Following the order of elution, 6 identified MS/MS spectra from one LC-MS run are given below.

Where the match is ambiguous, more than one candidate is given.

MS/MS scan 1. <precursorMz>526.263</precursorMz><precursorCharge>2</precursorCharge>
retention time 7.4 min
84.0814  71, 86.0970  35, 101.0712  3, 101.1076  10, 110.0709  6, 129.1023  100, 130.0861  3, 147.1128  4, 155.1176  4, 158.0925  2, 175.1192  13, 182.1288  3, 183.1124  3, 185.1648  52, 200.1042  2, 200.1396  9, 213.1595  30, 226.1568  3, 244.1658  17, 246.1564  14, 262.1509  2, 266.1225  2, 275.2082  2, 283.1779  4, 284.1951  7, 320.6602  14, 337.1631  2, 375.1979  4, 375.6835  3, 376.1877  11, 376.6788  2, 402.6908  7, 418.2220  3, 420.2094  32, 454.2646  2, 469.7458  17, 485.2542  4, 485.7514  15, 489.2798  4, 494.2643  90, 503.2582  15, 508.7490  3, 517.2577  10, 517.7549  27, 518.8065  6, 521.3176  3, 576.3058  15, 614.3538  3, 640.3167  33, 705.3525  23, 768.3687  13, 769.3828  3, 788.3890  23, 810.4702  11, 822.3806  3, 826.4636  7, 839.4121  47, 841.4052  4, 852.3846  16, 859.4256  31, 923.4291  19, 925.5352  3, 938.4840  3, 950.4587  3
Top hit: KAM[+15.9949]ESINSR (almost certain, 99%)
Formula: C41H74N14O16S; Backbone bonds with an ion: 8 of 8; From protein: Large ribosomal subunit protein eL30 (100119002, A0A7M7G547)
Peak assignments:
84.0814  71 "immonium K-NH3", 86.0970  35 "immonium L/I", 101.0712  3 "?", 101.1076  10 "a1", 110.0709  6 "?", 129.1023  100 "?", 130.0861  3 "?", 147.1128  4 "?", 155.1176  4 "?", 158.0925  2 "y1-NH3", 175.1192  13 "y1", 182.1288  3 "b2-H2O", 183.1124  3 "b2-NH3", 185.1648  52 "?", 200.1042  2 "?", 200.1396  9 "b2", 213.1595  30 "?", 226.1568  3 "?", 244.1658  17 "?", 246.1564  14 "?", 262.1509  2 "y2", 266.1225  2 "?", 275.2082  2 "?", 283.1779  4 "b3-CH4SO", 284.1951  7 "?", 320.6602  14 "?", 337.1631  2 "?", 375.1979  4 "?", 375.6835  3 "?", 376.1877  11 "y3", 376.6788  2 "?", 402.6908  7 "?", 418.2220  3 "?", 420.2094  32 "?", 454.2646  2 "?", 469.7458  17 "?", 485.2542  4 "?", 485.7514  15 "?", 489.2798  4 "y4", 494.2643  90 "p-CH4SO 2+", 503.2582  15 "?", 508.7490  3 "?", 517.2577  10 "p-H2O 2+", 517.7549  27 "p-NH3 2+", 518.8065  6 "?", 521.3176  3 "?", 576.3058  15 "y5", 614.3538  3 "?", 640.3167  33 "?", 705.3525  23 "y6", 768.3687  13 "?", 769.3828  3 "?", 788.3890  23 "y7-CH4SO", 810.4702  11 "?", 822.3806  3 "?", 826.4636  7 "?", 839.4121  47 "?", 841.4052  4 "?", 852.3846  16 "y7", 859.4256  31 "y8-CH4SO", 923.4291  19 "y8", 925.5352  3 "?", 938.4840  3 "?", 950.4587  3 "?"

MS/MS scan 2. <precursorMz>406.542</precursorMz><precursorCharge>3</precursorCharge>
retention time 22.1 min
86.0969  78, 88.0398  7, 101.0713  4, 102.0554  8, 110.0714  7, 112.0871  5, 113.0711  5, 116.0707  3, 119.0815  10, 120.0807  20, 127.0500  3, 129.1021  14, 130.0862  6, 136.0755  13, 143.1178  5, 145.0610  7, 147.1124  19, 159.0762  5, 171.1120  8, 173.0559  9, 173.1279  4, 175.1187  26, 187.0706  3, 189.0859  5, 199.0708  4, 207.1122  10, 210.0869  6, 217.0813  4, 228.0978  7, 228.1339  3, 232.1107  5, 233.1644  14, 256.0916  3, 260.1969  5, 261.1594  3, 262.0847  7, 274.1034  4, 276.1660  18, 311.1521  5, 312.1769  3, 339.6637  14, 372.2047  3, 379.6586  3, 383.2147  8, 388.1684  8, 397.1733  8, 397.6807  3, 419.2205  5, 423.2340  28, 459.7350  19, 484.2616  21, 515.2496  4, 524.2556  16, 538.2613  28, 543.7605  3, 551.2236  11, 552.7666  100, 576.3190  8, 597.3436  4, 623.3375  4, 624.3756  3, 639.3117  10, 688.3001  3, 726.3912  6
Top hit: LGESEIERER (highly likely, 90%)
Formula: C49H84N16O20; Backbone bonds with an ion: 4 of 9; From protein: Mitochondrial-processing peptidase subunit beta (100115333, A0A7M6UG10)
Peak assignments:
86.0969  78 "immonium L/I", 88.0398  7 "?", 101.0713  4 "?", 102.0554  8 "immonium E", 110.0714  7 "?", 112.0871  5 "immonium R-NH3", 113.0711  5 "?", 116.0707  3 "?", 119.0815  10 "?", 120.0807  20 "?", 127.0500  3 "?", 129.1021  14 "?", 130.0862  6 "?", 136.0755  13 "?", 143.1178  5 "a2", 145.0610  7 "?", 147.1124  19 "?", 159.0762  5 "?", 171.1120  8 "b2", 173.0559  9 "?", 173.1279  4 "?", 175.1187  26 "y1", 187.0706  3 "?", 189.0859  5 "?", 199.0708  4 "?", 207.1122  10 "?", 210.0869  6 "?", 217.0813  4 "?", 228.0978  7 "?", 228.1339  3 "?", 232.1107  5 "?", 233.1644  14 "?", 256.0916  3 "int GES-H2O", 260.1969  5 "?", 261.1594  3 "?", 262.0847  7 "?", 274.1034  4 "int GES", 276.1660  18 "?", 311.1521  5 "?", 312.1769  3 "?", 339.6637  14 "?", 372.2047  3 "?", 379.6586  3 "?", 383.2147  8 "?", 388.1684  8 "?", 397.1733  8 "?", 397.6807  3 "?", 419.2205  5 "?", 423.2340  28 "?", 459.7350  19 "y7 2+", 484.2616  21 "?", 515.2496  4 "y8-H2O 2+", 524.2556  16 "y8 2+", 538.2613  28 "?", 543.7605  3 "y9-H2O 2+", 551.2236  11 "?", 552.7666  100 "y9 2+", 576.3190  8 "?", 597.3436  4 "?", 623.3375  4 "?", 624.3756  3 "?", 639.3117  10 "?", 688.3001  3 "?", 726.3912  6 "?"
Apparently also in the isolation window: TC[+57.0215]VQEITAHR [z=3] - b2 262.0847, y2 312.1769, y3 383.2147, y4 484.2616, y5 597.3436, y6 726.3912

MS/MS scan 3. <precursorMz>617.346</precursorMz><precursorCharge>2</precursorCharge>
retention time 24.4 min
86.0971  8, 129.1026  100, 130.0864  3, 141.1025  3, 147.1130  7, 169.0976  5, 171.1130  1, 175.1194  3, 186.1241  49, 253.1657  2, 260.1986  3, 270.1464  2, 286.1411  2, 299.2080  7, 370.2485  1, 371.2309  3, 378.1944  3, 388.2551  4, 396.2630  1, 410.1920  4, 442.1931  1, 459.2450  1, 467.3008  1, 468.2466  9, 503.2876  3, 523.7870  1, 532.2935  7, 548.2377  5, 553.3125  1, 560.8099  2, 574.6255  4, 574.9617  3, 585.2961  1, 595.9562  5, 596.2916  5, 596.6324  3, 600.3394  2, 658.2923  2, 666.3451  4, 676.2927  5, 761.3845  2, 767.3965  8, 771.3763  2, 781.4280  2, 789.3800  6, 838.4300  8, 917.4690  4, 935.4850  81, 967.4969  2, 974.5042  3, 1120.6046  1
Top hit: LGKPATYDQIK (almost certain, 99%)
Formula: C56H92N14O17; Backbone bonds with an ion: 10 of 10; From protein: Glyceraldehyde-3-phosphate dehydrogenase (100118170, A0A7M7QU19)
Peak assignments:
86.0971  8 "immonium L/I", 129.1026  100 "y1-H2O", 130.0864  3 "y1-NH3", 141.1025  3 "int PA-CO", 147.1130  7 "y1", 169.0976  5 "int PA", 171.1130  1 "b2", 175.1194  3 "?", 186.1241  49 "int GK", 253.1657  2 "?", 260.1986  3 "y2", 270.1464  2 "int PAT", 286.1411  2 "?", 299.2080  7 "b3", 370.2485  1 "y3-H2O", 371.2309  3 "y3-NH3", 378.1944  3 "?", 388.2551  4 "y3", 396.2630  1 "b4", 410.1920  4 "?", 442.1931  1 "?", 459.2450  1 "y8-H2O 2+", 467.3008  1 "b5", 468.2466  9 "y8 2+", 503.2876  3 "y4", 523.7870  1 "y9-NH3 2+", 532.2935  7 "y9 2+", 548.2377  5 "int PATYD", 553.3125  1 "?", 560.8099  2 "y10 2+", 574.6255  4 "?", 574.9617  3 "?", 585.2961  1 "?", 595.9562  5 "?", 596.2916  5 "?", 596.6324  3 "?", 600.3394  2 "?", 658.2923  2 "?", 666.3451  4 "y5", 676.2927  5 "int PATYDQ", 761.3845  2 "?", 767.3965  8 "y6", 771.3763  2 "?", 781.4280  2 "?", 789.3800  6 "?", 838.4300  8 "y7", 917.4690  4 "y8-H2O", 935.4850  81 "y8", 967.4969  2 "?", 974.5042  3 "b9", 1120.6046  1 "y10"

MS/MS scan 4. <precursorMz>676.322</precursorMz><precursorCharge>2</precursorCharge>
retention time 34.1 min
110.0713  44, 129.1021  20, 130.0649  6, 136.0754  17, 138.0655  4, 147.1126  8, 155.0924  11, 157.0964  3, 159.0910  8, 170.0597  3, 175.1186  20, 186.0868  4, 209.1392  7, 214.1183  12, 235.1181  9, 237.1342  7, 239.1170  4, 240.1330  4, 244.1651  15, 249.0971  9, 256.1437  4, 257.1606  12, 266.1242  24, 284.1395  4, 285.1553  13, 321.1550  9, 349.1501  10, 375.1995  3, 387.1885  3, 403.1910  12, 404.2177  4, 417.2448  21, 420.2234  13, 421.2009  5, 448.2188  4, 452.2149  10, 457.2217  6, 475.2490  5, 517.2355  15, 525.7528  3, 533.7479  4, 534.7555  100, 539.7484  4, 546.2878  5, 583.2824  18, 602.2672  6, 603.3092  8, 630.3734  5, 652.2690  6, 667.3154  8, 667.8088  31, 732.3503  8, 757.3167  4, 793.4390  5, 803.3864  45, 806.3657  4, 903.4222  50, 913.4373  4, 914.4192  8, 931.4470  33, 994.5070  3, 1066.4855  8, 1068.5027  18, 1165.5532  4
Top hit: WPHQAEADLER (almost certain, 99%)
Formula: C59H86N18O19; Backbone bonds with an ion: 8 of 10
Peak assignments:
110.0713  44 "immonium H", 129.1021  20 "?", 130.0649  6 "?", 136.0754  17 "?", 138.0655  4 "?", 147.1126  8 "?", 155.0924  11 "?", 157.0964  3 "?", 159.0910  8 "immonium W", 170.0597  3 "?", 175.1186  20 "y1", 186.0868  4 "?", 209.1392  7 "?", 214.1183  12 "?", 235.1181  9 "int PH", 237.1342  7 "?", 239.1170  4 "?", 240.1330  4 "?", 244.1651  15 "?", 249.0971  9 "?", 256.1437  4 "a2", 257.1606  12 "?", 266.1242  24 "int HQ", 284.1395  4 "b2", 285.1553  13 "?", 321.1550  9 "?", 349.1501  10 "?", 375.1995  3 "?", 387.1885  3 "?", 403.1910  12 "b3-H2O", 404.2177  4 "?", 417.2448  21 "y3", 420.2234  13 "?", 421.2009  5 "b3", 448.2188  4 "?", 452.2149  10 "?", 457.2217  6 "y8-H2O 2+", 475.2490  5 "?", 517.2355  15 "?", 525.7528  3 "y9-H2O 2+", 533.7479  4 "?", 534.7555  100 "y9 2+", 539.7484  4 "?", 546.2878  5 "?", 583.2824  18 "y10 2+", 602.2672  6 "?", 603.3092  8 "y5", 630.3734  5 "?", 652.2690  6 "?", 667.3154  8 "p-H2O 2+", 667.8088  31 "p-NH3 2+", 732.3503  8 "y6", 757.3167  4 "?", 793.4390  5 "?", 803.3864  45 "y7", 806.3657  4 "?", 903.4222  50 "?", 913.4373  4 "y8-H2O", 914.4192  8 "y8-NH3", 931.4470  33 "y8", 994.5070  3 "?", 1066.4855  8 "?", 1068.5027  18 "y9", 1165.5532  4 "y10"

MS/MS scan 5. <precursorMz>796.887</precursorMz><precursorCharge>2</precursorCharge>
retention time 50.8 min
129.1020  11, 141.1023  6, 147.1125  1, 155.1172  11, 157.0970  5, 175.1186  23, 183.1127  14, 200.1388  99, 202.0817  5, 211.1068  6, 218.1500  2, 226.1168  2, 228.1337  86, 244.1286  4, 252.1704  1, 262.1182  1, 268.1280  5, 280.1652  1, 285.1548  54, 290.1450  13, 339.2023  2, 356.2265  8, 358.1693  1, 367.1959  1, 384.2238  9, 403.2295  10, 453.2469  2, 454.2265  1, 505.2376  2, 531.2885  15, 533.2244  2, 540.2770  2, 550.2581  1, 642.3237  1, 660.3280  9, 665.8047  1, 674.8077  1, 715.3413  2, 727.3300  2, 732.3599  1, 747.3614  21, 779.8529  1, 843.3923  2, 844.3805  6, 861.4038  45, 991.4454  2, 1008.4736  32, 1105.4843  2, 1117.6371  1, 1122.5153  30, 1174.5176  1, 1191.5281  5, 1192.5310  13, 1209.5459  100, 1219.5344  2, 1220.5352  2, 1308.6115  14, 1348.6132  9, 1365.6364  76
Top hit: NIGVSNFNSEQIDR (almost certain, 99%)
Formula: C66H105N21O25; Backbone bonds with an ion: 12 of 13; From protein: NADP-dependent oxidoreductase domain-containing protein (A0A7M6UVA9)
Peak assignments:
129.1020  11 "int GV-CO", 141.1023  6 "?", 147.1125  1 "?", 155.1172  11 "?", 157.0970  5 "int GV", 175.1186  23 "y1", 183.1127  14 "?", 200.1388  99 "a2", 202.0817  5 "int SN", 211.1068  6 "b2-NH3", 218.1500  2 "?", 226.1168  2 "int GVS-H2O", 228.1337  86 "b2", 244.1286  4 "int GVS", 252.1704  1 "?", 262.1182  1 "int NF", 268.1280  5 "b3-NH3", 280.1652  1 "?", 285.1548  54 "b3", 290.1450  13 "y2", 339.2023  2 "?", 356.2265  8 "a4", 358.1693  1 "int GVSN", 367.1959  1 "b4-NH3", 384.2238  9 "b4", 403.2295  10 "y3", 453.2469  2 "b5-H2O", 454.2265  1 "b5-NH3", 505.2376  2 "?", 531.2885  15 "y4", 533.2244  2 "?", 540.2770  2 "?", 550.2581  1 "?", 642.3237  1 "y5-H2O", 660.3280  9 "y5", 665.8047  1 "?", 674.8077  1 "y12-NH3 2+", 715.3413  2 "b7-NH3", 727.3300  2 "?", 732.3599  1 "b7", 747.3614  21 "y6", 779.8529  1 "?", 843.3923  2 "y7-H2O", 844.3805  6 "y7-NH3", 861.4038  45 "y7", 991.4454  2 "y8-NH3", 1008.4736  32 "y8", 1105.4843  2 "y9-NH3", 1117.6371  1 "?", 1122.5153  30 "y9", 1174.5176  1 "?", 1191.5281  5 "y10-H2O", 1192.5310  13 "y10-NH3", 1209.5459  100 "y10", 1219.5344  2 "?", 1220.5352  2 "?", 1308.6115  14 "y11", 1348.6132  9 "y12-NH3", 1365.6364  76 "y12"

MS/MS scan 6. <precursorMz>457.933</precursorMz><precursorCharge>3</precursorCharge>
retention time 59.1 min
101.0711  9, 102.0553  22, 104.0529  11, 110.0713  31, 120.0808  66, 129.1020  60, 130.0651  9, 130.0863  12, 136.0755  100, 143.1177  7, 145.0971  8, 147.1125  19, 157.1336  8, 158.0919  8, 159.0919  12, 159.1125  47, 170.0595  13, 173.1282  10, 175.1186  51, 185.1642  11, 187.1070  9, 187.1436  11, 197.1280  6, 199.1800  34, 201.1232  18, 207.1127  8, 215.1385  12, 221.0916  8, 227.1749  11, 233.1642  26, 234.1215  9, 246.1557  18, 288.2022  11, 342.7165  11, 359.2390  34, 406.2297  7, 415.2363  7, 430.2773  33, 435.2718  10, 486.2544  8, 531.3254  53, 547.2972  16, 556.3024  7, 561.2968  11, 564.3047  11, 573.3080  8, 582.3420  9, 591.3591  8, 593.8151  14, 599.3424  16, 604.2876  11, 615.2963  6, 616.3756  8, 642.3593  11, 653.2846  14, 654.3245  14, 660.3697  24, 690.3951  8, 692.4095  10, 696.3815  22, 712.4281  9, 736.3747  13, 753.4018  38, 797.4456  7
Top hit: LLKDELETALAR (almost certain, 99%)
Formula: C60H106N16O20; Backbone bonds with an ion: 8 of 11
Peak assignments:
101.0711  9 "?", 102.0553  22 "immonium E", 104.0529  11 "?", 110.0713  31 "?", 120.0808  66 "?", 129.1020  60 "?", 130.0651  9 "?", 130.0863  12 "?", 136.0755  100 "?", 143.1177  7 "?", 145.0971  8 "?", 147.1125  19 "?", 157.1336  8 "?", 158.0919  8 "y1-NH3", 159.0919  12 "?", 159.1125  47 "?", 170.0595  13 "?", 173.1282  10 "?", 175.1186  51 "y1", 185.1642  11 "?", 187.1070  9 "?", 187.1436  11 "?", 197.1280  6 "?", 199.1800  34 "a2", 201.1232  18 "?", 207.1127  8 "?", 215.1385  12 "?", 221.0916  8 "?", 227.1749  11 "b2", 233.1642  26 "?", 234.1215  9 "?", 246.1557  18 "y2", 288.2022  11 "?", 342.7165  11 "?", 359.2390  34 "y3", 406.2297  7 "?", 415.2363  7 "?", 430.2773  33 "y4", 435.2718  10 "?", 486.2544  8 "int LKDE", 531.3254  53 "y5", 547.2972  16 "?", 556.3024  7 "?", 561.2968  11 "?", 564.3047  11 "y10-H2O 2+", 573.3080  8 "y10 2+", 582.3420  9 "?", 591.3591  8 "?", 593.8151  14 "?", 599.3424  16 "b5", 604.2876  11 "?", 615.2963  6 "?", 616.3756  8 "?", 642.3593  11 "y6-H2O", 653.2846  14 "?", 654.3245  14 "?", 660.3697  24 "y6", 690.3951  8 "?", 692.4095  10 "?", 696.3815  22 "?", 712.4281  9 "b6", 736.3747  13 "?", 753.4018  38 "?", 797.4456  7 "?"
Apparently also in the isolation window: YGNFFIR [z=2] - b2 221.0916, y2 288.2022, y3 435.2718, y4 582.3420, y5 696.3815, y6 753.4018

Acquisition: The sample was taken from Nasonia vitripennis. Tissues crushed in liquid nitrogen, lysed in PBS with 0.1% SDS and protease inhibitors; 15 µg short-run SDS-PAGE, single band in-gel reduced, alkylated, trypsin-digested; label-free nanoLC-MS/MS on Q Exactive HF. The protease here was trypsin. Acquisition was done on Q Exactive HF.